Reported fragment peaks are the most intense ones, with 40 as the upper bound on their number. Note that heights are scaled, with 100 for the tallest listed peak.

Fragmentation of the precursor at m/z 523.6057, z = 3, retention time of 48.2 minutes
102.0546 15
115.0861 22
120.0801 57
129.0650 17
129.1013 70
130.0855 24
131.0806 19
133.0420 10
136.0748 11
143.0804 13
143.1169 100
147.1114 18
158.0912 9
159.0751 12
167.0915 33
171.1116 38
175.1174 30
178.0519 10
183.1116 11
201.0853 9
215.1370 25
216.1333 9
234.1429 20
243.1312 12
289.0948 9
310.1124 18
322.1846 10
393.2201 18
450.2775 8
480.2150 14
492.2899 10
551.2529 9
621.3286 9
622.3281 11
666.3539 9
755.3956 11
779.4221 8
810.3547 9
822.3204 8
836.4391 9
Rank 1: AVLEC[Carbamidomethyl]AGIH[Carbamidomethyl]DVLSK, very low
Measured neutral mass: 1567.795 Da
Matched peaks: 147.11 -> y1, 234.14 -> y2, 755.40 -> y6, 171.11 -> b2, 129.10 -> y1-H2O, 130.09 -> y1-NH3, 216.13 -> y2-H2O, 215.14 -> y4-NH3++, 143.12 -> a2, 289.09 -> int(C[Carbamidomethyl]AG), 102.05 -> Imm-E, 133.04 -> Imm-C(cam)

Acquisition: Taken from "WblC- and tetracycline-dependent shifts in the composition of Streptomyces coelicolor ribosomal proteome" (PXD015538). The specimen is from Streptomyces coelicolor A3(2). YEME cultures treated with 0.25 µg/ml tetracycline for 2 h; 70S ribosomes purified by sucrose gradient, urea denatured, reduced, alkylated, trypsin digested, C18 cleaned; nanoLC C18 100 min gradient, Q Exactive HCD, label-free quantification in MaxQuant. Experimental condition: strain: A3(2); material: 70S ribosome fraction; genotype: wblC deletion mutant; treatment: tetracycline; dose: 0.25 µg/ml; time: 2 h. Enzyme: trypsin. Run on Q Exactive, fragmented with HCD.